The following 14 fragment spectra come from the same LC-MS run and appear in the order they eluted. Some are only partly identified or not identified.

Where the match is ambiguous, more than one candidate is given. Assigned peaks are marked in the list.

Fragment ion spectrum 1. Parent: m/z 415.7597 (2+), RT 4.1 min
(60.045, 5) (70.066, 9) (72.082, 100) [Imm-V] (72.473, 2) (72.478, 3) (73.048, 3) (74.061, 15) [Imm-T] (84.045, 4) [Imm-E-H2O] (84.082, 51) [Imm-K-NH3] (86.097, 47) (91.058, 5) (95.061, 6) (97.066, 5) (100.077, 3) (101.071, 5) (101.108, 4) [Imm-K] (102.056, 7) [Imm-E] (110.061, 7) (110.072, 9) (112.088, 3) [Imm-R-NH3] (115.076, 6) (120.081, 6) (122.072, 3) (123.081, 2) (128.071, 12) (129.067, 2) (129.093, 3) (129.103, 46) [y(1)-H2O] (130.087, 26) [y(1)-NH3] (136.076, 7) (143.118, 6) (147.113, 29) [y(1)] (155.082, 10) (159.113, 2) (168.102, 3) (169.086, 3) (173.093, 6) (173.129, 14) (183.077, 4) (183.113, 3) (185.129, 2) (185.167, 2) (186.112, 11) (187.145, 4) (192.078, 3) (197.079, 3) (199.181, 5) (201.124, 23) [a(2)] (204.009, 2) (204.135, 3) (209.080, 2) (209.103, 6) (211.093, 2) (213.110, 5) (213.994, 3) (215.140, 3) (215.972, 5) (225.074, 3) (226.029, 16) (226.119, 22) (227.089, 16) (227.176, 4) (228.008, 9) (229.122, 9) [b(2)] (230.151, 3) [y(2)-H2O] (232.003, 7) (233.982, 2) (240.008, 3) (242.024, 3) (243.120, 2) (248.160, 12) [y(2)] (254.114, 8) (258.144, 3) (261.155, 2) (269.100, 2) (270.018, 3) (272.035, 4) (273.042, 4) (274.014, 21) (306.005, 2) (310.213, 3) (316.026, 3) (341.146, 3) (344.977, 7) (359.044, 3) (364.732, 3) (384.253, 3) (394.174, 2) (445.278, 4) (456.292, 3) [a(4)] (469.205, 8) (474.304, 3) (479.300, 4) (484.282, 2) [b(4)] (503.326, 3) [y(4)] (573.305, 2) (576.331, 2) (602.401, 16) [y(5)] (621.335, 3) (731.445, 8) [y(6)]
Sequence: VEVRVTK
Estimated probability: 0.85
Alternative assignments: something else, probability 0.15
Molecular formula: C36H67N11O11
Precursor error: +3.2 ppm

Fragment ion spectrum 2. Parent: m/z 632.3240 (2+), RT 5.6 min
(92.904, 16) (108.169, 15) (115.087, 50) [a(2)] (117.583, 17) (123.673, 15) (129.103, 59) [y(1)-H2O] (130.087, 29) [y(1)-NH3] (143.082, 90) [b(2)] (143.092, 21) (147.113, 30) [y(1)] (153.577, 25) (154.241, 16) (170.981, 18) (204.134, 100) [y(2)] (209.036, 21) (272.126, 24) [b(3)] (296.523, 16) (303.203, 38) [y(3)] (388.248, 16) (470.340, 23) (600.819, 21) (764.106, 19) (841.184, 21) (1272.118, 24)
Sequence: AAEASM[Oxidation]REVVGK
Estimated probability: 0.80
Alternative assignments: something else, probability 0.20

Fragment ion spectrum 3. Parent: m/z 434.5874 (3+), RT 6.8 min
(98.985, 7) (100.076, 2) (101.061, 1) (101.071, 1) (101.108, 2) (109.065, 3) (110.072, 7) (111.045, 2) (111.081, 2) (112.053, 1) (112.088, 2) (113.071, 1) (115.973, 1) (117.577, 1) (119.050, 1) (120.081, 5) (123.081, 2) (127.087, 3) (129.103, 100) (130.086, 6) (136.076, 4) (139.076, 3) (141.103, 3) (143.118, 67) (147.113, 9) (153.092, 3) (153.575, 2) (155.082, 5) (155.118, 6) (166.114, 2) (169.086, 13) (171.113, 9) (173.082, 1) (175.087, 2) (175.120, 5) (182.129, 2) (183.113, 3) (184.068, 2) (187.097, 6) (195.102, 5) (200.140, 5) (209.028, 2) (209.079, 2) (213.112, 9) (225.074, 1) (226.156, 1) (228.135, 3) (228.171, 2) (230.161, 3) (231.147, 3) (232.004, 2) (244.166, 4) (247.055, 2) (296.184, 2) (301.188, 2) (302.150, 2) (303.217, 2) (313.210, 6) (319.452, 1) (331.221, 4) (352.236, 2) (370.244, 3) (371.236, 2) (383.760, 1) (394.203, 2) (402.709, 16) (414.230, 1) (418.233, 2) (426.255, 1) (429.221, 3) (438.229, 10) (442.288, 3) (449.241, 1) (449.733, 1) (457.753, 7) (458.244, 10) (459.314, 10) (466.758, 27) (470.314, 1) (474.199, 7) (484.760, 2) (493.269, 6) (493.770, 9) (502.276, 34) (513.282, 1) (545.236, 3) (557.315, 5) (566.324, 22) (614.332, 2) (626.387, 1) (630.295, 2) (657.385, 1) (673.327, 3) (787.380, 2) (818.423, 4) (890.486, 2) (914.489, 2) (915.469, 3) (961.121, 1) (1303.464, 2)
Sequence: no peptide assigned

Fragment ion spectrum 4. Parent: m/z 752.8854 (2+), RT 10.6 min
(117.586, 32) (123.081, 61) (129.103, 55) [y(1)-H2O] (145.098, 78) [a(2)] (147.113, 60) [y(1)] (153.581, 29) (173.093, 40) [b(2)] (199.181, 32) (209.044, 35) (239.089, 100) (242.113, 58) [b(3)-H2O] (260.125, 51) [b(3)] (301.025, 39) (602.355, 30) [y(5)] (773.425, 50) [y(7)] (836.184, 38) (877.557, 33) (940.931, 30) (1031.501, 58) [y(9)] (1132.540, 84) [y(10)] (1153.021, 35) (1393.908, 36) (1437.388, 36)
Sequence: TASLTEEGNARVEK
Estimated probability: 0.99
Molecular formula: C61H105N19O25
Precursor error: +2.2 ppm

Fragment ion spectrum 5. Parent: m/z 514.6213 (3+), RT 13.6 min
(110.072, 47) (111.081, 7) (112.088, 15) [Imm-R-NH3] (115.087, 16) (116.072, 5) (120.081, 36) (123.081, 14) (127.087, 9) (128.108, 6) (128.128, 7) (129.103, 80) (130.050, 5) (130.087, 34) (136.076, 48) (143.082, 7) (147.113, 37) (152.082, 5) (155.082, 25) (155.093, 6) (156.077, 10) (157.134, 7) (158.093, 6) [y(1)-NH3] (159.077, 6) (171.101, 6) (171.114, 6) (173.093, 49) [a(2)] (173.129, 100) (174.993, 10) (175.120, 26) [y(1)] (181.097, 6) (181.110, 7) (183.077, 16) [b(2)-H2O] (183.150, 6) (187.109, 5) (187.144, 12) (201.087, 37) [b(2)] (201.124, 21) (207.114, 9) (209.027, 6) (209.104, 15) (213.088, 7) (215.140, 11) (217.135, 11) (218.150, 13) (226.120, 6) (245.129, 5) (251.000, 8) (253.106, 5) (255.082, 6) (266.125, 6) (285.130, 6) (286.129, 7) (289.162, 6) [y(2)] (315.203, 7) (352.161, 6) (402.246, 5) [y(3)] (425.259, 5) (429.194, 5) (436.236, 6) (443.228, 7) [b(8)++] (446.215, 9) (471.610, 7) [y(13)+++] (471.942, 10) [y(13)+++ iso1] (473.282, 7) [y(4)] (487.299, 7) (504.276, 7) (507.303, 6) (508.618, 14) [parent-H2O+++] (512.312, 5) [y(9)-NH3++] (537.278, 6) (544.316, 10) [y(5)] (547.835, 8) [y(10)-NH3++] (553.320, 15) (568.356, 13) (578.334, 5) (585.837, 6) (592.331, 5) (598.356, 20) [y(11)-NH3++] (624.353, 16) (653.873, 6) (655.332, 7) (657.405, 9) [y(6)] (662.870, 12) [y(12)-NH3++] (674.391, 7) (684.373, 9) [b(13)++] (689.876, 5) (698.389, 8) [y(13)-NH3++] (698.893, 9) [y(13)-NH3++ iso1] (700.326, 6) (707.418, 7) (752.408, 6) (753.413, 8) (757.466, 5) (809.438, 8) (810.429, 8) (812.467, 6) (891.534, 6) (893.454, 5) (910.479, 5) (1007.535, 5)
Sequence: EAETARARLAALNR
Estimated probability: 0.85
Alternative assignments: something else, probability 0.15
Molecular formula: C63H112N24O21
Precursor error: -0.9 ppm

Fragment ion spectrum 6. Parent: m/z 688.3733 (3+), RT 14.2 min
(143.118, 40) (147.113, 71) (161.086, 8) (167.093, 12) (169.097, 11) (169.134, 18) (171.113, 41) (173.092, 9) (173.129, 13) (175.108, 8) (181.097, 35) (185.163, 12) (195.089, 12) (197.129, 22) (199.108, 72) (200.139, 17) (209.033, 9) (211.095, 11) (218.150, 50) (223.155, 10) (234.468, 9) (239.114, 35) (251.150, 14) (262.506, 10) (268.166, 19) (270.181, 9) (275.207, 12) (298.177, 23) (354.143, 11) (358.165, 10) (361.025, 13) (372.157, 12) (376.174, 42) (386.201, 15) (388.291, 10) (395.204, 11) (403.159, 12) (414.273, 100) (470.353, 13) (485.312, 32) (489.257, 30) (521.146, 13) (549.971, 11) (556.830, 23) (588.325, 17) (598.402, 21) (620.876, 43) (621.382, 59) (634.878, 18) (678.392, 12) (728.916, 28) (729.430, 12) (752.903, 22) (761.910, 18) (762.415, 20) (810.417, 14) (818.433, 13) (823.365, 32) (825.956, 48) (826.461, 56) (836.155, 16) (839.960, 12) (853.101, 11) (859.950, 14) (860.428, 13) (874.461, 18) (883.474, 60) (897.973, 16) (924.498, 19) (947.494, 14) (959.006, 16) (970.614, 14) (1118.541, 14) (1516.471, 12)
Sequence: not identified

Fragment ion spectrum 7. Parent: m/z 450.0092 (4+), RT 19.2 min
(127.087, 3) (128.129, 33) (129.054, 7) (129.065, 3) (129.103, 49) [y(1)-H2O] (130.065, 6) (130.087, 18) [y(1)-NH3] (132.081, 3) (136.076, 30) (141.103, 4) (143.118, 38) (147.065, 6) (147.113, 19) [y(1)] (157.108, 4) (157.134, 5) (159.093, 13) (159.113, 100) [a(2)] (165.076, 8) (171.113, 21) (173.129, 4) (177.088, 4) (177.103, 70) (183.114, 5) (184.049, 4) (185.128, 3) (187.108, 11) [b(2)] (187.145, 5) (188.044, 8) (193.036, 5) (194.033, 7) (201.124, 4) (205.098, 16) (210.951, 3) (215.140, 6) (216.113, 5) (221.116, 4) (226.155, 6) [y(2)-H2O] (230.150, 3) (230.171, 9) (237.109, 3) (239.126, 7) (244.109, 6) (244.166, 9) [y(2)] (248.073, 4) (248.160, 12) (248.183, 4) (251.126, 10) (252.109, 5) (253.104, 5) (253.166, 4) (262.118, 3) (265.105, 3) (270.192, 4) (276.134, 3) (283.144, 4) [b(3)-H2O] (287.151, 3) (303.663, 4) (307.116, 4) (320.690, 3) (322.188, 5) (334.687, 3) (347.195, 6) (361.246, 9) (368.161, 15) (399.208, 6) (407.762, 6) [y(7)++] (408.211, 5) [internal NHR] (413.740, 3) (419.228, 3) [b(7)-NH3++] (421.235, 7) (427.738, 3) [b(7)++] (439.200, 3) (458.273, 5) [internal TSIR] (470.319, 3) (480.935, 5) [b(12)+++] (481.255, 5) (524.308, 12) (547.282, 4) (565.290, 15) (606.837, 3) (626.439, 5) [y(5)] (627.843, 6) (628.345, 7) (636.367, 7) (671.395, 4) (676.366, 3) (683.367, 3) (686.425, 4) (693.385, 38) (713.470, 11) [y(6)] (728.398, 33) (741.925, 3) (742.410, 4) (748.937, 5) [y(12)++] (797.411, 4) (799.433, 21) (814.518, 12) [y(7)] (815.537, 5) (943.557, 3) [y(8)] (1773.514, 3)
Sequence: SVNHRFLETSIRLPK
Estimated probability: 0.99
Molecular formula: C80H133N25O22
Precursor error: +1.1 ppm

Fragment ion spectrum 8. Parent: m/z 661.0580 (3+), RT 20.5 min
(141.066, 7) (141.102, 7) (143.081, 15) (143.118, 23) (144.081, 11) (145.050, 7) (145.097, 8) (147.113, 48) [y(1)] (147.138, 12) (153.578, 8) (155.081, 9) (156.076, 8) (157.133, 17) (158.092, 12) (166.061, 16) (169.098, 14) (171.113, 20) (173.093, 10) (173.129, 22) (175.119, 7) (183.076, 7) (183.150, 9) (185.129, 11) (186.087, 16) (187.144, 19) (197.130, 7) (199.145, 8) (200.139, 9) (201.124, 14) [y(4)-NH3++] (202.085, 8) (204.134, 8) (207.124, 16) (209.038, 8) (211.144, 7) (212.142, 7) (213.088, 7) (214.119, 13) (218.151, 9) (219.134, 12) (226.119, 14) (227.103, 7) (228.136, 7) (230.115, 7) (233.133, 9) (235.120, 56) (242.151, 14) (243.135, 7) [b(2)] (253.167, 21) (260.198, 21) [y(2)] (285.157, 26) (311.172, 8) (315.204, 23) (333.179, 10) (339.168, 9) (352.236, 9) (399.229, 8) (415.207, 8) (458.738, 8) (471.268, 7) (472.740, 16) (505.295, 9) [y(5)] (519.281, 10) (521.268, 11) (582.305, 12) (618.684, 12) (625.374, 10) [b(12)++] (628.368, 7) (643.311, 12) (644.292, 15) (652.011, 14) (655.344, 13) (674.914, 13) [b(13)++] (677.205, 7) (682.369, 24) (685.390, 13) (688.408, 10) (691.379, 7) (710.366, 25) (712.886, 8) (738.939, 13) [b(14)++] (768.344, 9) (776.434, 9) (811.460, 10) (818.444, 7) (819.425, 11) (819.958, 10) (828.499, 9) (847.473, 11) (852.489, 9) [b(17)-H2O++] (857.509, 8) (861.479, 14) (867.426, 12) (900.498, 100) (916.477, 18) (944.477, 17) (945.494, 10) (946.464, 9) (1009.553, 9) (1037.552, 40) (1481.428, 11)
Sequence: LERGRGPVATVLVQSGTLK
Estimated probability: 0.85
Alternative assignments: something else, probability 0.15
Molecular formula: C86H153N27O26
Precursor error: +2.1 ppm

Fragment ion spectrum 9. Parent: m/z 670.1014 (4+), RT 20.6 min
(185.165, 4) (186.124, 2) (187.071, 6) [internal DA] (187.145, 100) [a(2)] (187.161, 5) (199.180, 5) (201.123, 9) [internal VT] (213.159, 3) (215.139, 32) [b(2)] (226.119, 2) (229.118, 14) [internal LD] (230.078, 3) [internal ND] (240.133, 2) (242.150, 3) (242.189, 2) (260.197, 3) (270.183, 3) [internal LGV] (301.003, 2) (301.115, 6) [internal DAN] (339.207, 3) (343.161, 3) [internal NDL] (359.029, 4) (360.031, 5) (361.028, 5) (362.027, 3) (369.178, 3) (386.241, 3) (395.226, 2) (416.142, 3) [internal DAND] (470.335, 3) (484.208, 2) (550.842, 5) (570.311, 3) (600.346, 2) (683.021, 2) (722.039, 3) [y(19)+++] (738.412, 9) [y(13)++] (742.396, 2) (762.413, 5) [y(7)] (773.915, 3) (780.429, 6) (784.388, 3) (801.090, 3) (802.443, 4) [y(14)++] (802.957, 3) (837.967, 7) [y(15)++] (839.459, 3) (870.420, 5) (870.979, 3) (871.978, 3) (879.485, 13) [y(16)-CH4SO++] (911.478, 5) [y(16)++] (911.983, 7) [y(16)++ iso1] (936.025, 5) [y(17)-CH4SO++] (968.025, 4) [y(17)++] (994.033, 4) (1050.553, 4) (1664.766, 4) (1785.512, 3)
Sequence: TLLDANDLM[Oxidation]AQAHVRHLGVTRDSK
Estimated probability: 0.90
Molecular formula: C112H189N37O37S
Precursor error: -0.0 ppm

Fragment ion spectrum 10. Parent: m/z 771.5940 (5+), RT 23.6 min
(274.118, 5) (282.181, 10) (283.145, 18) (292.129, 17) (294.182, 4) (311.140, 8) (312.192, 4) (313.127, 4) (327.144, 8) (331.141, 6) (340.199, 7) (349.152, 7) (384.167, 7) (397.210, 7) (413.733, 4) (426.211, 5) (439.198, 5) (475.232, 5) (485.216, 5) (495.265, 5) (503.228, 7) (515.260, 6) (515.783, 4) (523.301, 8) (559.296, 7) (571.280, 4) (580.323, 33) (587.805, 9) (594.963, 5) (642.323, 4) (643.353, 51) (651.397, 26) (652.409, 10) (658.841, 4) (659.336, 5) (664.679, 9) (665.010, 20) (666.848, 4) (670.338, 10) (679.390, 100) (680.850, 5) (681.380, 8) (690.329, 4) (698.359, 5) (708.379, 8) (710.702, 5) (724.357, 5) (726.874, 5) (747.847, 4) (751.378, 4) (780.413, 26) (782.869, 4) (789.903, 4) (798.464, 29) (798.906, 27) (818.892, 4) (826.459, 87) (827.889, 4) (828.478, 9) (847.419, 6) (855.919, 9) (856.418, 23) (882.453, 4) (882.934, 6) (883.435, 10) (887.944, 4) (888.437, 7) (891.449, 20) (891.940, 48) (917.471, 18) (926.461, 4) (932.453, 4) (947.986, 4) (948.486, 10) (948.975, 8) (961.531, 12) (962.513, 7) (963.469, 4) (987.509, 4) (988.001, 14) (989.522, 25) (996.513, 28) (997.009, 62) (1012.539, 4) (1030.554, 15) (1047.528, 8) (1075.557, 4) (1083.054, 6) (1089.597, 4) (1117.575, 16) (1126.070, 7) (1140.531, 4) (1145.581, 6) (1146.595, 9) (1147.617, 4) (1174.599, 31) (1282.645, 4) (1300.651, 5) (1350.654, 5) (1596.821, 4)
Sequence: no peptide assigned

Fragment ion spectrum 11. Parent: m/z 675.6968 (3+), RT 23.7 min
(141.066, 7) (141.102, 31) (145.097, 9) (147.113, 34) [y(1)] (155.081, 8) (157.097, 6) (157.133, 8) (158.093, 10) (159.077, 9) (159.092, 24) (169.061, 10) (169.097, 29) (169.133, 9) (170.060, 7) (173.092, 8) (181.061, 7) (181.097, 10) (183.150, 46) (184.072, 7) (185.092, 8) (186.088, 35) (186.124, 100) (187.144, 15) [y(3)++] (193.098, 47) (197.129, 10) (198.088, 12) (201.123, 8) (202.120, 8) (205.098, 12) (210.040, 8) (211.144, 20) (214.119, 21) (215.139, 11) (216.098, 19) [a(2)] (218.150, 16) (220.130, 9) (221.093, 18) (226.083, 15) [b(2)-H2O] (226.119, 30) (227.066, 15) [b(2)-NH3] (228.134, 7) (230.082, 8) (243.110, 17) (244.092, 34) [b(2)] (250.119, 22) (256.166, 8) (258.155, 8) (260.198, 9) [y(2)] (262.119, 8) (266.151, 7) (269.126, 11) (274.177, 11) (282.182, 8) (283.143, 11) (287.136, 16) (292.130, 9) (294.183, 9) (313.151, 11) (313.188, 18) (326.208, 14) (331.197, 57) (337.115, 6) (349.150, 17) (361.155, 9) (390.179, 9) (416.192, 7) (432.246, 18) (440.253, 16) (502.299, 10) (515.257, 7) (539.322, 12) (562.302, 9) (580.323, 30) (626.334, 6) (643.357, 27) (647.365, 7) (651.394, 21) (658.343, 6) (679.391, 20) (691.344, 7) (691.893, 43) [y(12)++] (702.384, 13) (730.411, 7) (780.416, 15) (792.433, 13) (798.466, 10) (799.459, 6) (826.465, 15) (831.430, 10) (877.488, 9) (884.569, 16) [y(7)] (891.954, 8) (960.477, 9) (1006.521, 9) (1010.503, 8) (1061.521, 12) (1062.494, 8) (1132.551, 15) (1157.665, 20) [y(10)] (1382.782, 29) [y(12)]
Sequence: DQQSALPQSADNQLRLIK
Estimated probability: 0.90
Molecular formula: C85H145N27O30
Precursor error: +1.7 ppm

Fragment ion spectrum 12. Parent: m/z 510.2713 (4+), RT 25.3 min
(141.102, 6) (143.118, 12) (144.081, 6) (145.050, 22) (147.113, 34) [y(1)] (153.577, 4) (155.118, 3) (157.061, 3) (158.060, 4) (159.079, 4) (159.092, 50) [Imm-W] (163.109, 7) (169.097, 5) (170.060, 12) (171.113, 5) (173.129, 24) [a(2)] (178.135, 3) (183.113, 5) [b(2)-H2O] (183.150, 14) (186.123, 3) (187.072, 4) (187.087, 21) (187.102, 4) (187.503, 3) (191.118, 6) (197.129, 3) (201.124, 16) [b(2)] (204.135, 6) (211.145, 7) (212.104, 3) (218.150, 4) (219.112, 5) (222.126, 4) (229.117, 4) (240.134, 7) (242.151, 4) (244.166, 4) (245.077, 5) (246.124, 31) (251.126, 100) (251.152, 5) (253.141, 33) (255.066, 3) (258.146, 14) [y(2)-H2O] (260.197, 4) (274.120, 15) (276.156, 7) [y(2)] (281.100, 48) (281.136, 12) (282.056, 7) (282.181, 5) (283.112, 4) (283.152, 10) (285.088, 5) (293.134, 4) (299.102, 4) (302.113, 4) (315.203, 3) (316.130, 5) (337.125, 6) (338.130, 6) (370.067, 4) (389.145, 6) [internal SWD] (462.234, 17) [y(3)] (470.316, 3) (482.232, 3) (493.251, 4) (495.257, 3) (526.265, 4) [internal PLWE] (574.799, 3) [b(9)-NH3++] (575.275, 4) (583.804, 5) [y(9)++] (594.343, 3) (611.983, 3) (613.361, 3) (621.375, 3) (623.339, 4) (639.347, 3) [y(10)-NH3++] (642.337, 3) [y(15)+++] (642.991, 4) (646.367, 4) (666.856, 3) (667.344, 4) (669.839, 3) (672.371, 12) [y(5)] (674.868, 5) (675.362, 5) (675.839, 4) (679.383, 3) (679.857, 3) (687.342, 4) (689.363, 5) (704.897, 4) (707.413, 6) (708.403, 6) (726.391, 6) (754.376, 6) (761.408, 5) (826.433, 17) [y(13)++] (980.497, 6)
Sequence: LSWDEIKRHSNPLWEK
Estimated probability: 0.90
Molecular formula: C93H140N26O26
Precursor error: +6.3 ppm

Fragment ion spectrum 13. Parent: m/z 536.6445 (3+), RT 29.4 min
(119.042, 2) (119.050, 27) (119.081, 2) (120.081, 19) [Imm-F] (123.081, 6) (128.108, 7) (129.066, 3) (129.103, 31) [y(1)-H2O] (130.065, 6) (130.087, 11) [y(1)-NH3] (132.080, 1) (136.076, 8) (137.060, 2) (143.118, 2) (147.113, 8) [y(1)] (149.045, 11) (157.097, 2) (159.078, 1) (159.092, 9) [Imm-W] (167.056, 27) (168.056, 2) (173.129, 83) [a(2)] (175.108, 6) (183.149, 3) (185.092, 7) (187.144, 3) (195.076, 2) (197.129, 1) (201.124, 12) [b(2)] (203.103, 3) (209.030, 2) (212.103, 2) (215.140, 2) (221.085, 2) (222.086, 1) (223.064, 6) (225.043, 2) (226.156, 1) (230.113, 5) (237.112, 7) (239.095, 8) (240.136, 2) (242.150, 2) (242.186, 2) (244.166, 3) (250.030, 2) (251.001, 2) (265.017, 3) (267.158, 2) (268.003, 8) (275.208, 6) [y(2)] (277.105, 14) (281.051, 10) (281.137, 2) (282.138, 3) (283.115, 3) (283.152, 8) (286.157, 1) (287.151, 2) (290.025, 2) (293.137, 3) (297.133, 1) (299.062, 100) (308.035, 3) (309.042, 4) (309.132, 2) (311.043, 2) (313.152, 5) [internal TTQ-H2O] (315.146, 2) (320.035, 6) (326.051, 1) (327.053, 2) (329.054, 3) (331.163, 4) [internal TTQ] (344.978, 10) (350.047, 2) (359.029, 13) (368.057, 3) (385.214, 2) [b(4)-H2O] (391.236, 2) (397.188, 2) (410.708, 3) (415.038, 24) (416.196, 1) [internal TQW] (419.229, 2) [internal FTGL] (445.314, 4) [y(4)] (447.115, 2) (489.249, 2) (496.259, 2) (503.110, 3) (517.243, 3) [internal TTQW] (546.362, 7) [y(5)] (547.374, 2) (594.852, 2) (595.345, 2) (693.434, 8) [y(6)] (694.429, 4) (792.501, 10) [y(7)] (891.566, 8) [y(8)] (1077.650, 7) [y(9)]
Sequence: SITTQWVVFTGLKK
Estimated probability: 0.99
Molecular formula: C76H122N18O20
Precursor error: +2.1 ppm

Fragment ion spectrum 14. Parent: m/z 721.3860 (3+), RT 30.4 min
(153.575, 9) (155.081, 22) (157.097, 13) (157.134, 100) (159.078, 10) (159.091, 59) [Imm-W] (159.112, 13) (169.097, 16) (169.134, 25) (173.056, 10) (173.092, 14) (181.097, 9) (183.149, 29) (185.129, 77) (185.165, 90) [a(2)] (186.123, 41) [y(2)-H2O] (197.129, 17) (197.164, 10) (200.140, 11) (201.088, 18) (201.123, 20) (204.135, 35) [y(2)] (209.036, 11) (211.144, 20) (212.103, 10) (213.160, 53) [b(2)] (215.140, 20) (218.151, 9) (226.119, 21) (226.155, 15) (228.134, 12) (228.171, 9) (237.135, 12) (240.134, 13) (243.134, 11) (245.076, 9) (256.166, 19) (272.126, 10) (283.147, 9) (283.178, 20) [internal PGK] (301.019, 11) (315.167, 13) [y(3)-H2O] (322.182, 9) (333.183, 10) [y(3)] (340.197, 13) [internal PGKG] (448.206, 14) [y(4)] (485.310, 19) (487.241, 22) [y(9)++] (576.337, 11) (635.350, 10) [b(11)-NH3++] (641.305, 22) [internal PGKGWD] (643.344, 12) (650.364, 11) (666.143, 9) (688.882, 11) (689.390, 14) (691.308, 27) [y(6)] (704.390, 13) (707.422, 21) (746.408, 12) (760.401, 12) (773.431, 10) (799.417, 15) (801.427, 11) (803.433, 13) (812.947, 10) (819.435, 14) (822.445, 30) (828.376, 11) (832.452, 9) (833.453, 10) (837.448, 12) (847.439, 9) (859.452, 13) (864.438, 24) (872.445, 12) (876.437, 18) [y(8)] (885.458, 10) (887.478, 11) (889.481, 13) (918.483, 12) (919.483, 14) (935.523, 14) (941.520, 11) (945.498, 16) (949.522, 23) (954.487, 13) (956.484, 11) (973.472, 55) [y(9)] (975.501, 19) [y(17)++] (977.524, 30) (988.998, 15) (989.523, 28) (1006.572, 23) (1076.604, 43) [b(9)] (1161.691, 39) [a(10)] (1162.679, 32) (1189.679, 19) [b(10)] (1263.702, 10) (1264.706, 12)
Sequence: LVLFERNFGLPGKGWDEGK
Estimated probability: 0.90
Molecular formula: C101H152N26O27
Precursor error: +1.9 ppm

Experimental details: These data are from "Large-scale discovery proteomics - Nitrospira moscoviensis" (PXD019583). Sampled organism(s): Nitrospira moscoviensis. The sample: strain: M-1; genome: NZ_CP011801.1; material: cells; medium: NOB mineral salts medium with nitrite; setting: membrane bioreactor, steady state; extract: membrane protein fraction (DDM solubilised). The proteins underwent trypsin digestion. Instrument | Q Exactive.